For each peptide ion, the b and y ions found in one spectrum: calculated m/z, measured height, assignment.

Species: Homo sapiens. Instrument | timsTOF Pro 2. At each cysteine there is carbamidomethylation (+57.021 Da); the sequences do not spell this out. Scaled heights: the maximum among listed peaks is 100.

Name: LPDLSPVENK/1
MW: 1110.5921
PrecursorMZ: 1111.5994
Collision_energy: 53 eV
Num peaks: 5
326.17 50 b3
586.32 71 y5
786.44 73 y7
851.45 35 b8
901.46 100 y8

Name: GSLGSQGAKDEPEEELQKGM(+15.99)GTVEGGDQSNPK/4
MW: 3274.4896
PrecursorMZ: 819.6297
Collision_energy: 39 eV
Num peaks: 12
358.21 37 y3
466.21 76 y9(2+)
530.26 54 b6
587.28 20 b7
628.79 32 b13(2+)
693.31 57 b14(2+)
757.83 50 b15(2+)
760.85 15 y15(2+)
802.37 45 y8
931.41 100 y9
1030.48 41 y10
1385.62 36 b14

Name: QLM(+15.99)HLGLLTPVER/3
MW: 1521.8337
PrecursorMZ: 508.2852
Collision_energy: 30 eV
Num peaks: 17
304.16 25 y2
389.19 18 b3
403.23 26 y3
499.31 26 y9(2+)
500.28 100 y4
526.24 12 b4
601.33 27 y5
639.33 2 b5
641.35 18 y11(2+)
696.35 16 b6
714.41 20 y6
809.43 17 b7
827.50 26 y7
884.52 15 y8
922.52 9 b8
997.60 10 y9
1023.57 16 b9

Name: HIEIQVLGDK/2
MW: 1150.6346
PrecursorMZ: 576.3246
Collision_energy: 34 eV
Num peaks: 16
251.15 29 b2
262.14 8 y2
319.16 33 y3
380.19 22 b3
432.25 41 y4
493.28 30 b4
531.31 27 y5
621.34 41 b5
659.37 16 y6
720.40 39 b6
772.46 20 y7
833.49 14 b7
890.51 5 b8
901.50 100 y8
1005.54 13 b9
1014.58 35 y9